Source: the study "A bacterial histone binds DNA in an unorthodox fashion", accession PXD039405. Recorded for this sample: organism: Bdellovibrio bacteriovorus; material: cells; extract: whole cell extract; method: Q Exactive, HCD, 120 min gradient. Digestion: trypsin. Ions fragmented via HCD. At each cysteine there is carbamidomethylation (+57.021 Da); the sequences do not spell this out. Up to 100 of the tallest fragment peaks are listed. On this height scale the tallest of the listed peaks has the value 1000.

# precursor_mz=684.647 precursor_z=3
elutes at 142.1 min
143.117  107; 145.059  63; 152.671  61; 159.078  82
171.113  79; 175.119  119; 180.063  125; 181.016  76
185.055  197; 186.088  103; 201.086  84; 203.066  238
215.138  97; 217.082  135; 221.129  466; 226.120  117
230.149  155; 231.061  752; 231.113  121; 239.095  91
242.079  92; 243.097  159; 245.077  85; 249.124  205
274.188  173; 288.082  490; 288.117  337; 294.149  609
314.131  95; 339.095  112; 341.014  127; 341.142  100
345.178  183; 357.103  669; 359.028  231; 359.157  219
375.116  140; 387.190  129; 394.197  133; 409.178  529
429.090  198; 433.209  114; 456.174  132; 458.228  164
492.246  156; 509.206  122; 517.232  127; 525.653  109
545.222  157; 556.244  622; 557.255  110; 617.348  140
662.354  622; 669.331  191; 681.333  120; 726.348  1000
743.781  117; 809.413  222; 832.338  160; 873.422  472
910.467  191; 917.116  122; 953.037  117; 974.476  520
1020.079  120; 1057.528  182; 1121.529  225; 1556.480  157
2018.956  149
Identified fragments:
294.149 → y2 +M[Oxidation]K
409.178 → y3 +D
556.244 → y4 +F
669.331 → y5 +L
726.348 → y6 +G
873.422 → y7 +F
974.476 → y8 +T
1121.529 → y9 +F
231.061 → b2 +DD
288.082 → b3 +G
375.116 → b4 +S
545.222 → b6 +VA
832.338 → b9 +SEA
230.149 → y2-CH4SO
345.178 → y3-CH4SO
492.246 → y4-CH4SO
662.354 → y6-CH4SO
910.467 → y8-CH4SO
357.103 → b4-H2O
456.174 → b5-H2O
203.066 → a2
143.117 → internal VA-CO
159.078 → internal AS
171.113 → internal VA
201.086 → internal EA
217.082 → internal SE
221.129 → internal FT-CO
231.113 → internal FT-H2O
249.124 → internal FT
359.157 → internal DGSV
387.190 → internal VASE
433.209 → internal GLFD
Best match: DDGSVASEAVFTFGLFDM[Oxidation]K
P(correct): 99%
Formula: C91H134N20O32S
Theoretical neutral mass: 2050.9194 Da
Matched intensity: 67%
Protein: Thioesterase (B9G79_03845, A0A1Z3N5K9)
Residues: 98-116
Protein's organism: Bdellovibrio bacteriovorus
Measured neutral mass: 2050.919 Da
Order not shown by the fragments: V5-A6, S7-A9, M18-K19